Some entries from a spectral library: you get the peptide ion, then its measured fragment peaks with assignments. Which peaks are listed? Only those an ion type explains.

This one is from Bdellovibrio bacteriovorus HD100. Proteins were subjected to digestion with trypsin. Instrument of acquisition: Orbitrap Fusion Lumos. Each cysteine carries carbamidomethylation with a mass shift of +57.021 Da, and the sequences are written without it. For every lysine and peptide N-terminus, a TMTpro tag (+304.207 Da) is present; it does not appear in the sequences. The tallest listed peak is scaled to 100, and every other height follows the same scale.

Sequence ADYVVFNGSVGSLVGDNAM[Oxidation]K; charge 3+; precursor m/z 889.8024
x:120.080 relInt:12 id:immonium F
x:262.118 relInt:8 id:internal FN
x:305.213 relInt:4 id:cleaved tag
x:319.139 relInt:4 id:internal FNG
x:358.135 relInt:3 id:internal GDNA
x:376.252 relInt:4 id:b1
x:451.319 relInt:25 id:y1
x:491.277 relInt:13 id:b2
x:527.779 relInt:3 id:y7(2+)
x:534.356 relInt:13 id:y2-CH4SO
x:598.354 relInt:19 id:y2
x:605.393 relInt:7 id:y3-CH4SO
x:647.342 relInt:4 id:y10-H2O(2+)
x:654.341 relInt:28 id:b3
x:669.391 relInt:11 id:y3
x:719.435 relInt:8 id:y4-CH4SO
x:725.415 relInt:6 id:a4
x:753.408 relInt:73 id:b4
x:783.433 relInt:9 id:y4
x:834.464 relInt:5 id:b5-H2O
x:852.476 relInt:100 id:b5
x:891.483 relInt:28 id:y6-CH4SO
x:898.460 relInt:7 id:y5
x:938.458 relInt:4 id:y6-NH3
x:955.481 relInt:33 id:y6
x:990.551 relInt:11 id:y7-CH4SO
x:999.545 relInt:24 id:b6
x:1054.550 relInt:15 id:y7
x:1113.587 relInt:9 id:b7
x:1170.608 relInt:5 id:b8
x:1239.630 relInt:8 id:b9-H2O
x:1247.689 relInt:4 id:y10-CH4SO
x:1257.639 relInt:5 id:b9
x:1311.689 relInt:6 id:y10
x:1338.702 relInt:2 id:b10-H2O
x:1339.700 relInt:2 id:b10-H2O isotope
Match probability: 99%

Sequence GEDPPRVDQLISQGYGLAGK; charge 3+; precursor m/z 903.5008
x:305.214 relInt:3 id:cleaved tag
x:351.215 relInt:2 id:internal PPR
x:362.236 relInt:2 id:b1
x:451.320 relInt:6 id:y1
x:491.278 relInt:4 id:b2
x:508.341 relInt:17 id:y2
x:519.778 relInt:1 id:b7-NH3(2+)
x:565.309 relInt:14 id:internal PPRVD
x:579.378 relInt:13 id:y3
x:585.806 relInt:8 id:b8(2+)
x:606.305 relInt:97 id:b3
x:649.834 relInt:2 id:b9(2+)
x:692.463 relInt:4 id:y4
x:706.379 relInt:4 id:b10(2+)
x:749.484 relInt:11 id:y5
x:762.921 relInt:3 id:b11(2+)
x:870.469 relInt:4 id:b13(2+)
x:897.492 relInt:2 id:precursor-H2O(3+)
x:898.976 relInt:3 id:b14(2+)
x:912.548 relInt:2 id:y6
x:969.572 relInt:7 id:y7
x:980.508 relInt:4 id:b15(2+)
x:1009.015 relInt:5 id:b16(2+)
x:1043.093 relInt:5 id:y17-H2O(2+)
x:1052.097 relInt:100 id:y17(2+)
x:1065.563 relInt:6 id:b17(2+)
x:1101.084 relInt:3 id:b18(2+)
x:1170.607 relInt:3 id:b8
x:1184.656 relInt:8 id:y9
x:1496.832 relInt:3 id:a11
x:1524.821 relInt:5 id:b11
x:1538.888 relInt:3 id:y12
Match probability: 99%

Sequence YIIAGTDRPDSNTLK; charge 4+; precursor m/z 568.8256
x:282.706 relInt:2 id:y2(2+)
x:305.214 relInt:9 id:cleaved tag
x:440.282 relInt:6 id:a1
x:451.319 relInt:100 id:y1
x:468.277 relInt:62 id:b1
x:553.366 relInt:6 id:a2
x:564.403 relInt:21 id:y2
x:581.361 relInt:75 id:b2
x:597.843 relInt:5 id:b8(2+)
x:617.858 relInt:5 id:y8(2+)
x:665.451 relInt:4 id:y3
x:694.445 relInt:21 id:b3
x:703.882 relInt:12 id:b10(2+)
x:745.399 relInt:6 id:y11-H2O(2+)
x:747.398 relInt:5 id:b11(2+)
x:754.404 relInt:12 id:y11(2+)
x:780.919 relInt:7 id:y12-H2O(2+)
x:781.420 relInt:8 id:y12-H2O(2+) isotope
x:789.920 relInt:15 id:y12(2+)
x:790.423 relInt:18 id:y12(2+) isotope
x:804.419 relInt:30 id:b12(2+)
x:845.934 relInt:12 id:b13-H2O(2+)
x:854.947 relInt:8 id:b13(2+)
x:1078.601 relInt:2 id:y7
Match probability: 99%

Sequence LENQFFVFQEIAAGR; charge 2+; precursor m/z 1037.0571
x:258.108 relInt:13 id:internal QE
x:276.133 relInt:10 id:internal QF
x:303.176 relInt:12 id:y3
x:305.214 relInt:42 id:cleaved tag
x:357.187 relInt:11 id:y4-NH3
x:374.214 relInt:46 id:y4
x:390.303 relInt:54 id:a1
x:405.175 relInt:12 id:internal FQE
x:418.298 relInt:100 id:b1
x:487.297 relInt:62 id:y5
x:519.347 relInt:12 id:a2
x:547.339 relInt:57 id:b2
x:616.340 relInt:20 id:y6
x:661.382 relInt:41 id:b3
x:744.398 relInt:31 id:y7
x:761.442 relInt:13 id:a4
x:789.442 relInt:71 id:b4
x:891.468 relInt:63 id:y8
x:908.512 relInt:13 id:a5
x:936.506 relInt:60 id:b5
x:990.536 relInt:55 id:y9
x:1028.048 relInt:24 id:precursor-H2O(2+)
x:1028.542 relInt:75 id:precursor-NH3(2+)
x:1055.584 relInt:12 id:a6
x:1083.583 relInt:68 id:b6
x:1137.601 relInt:75 id:y10
x:1182.645 relInt:66 id:b7
x:1284.669 relInt:58 id:y11
x:1329.714 relInt:23 id:b8
x:1412.723 relInt:26 id:y12
x:1509.737 relInt:15 id:y13-NH3
x:1526.767 relInt:74 id:y13
x:1586.816 relInt:22 id:b10
x:1637.803 relInt:15 id:y14-H2O
x:1655.814 relInt:84 id:y14
Match probability: 99%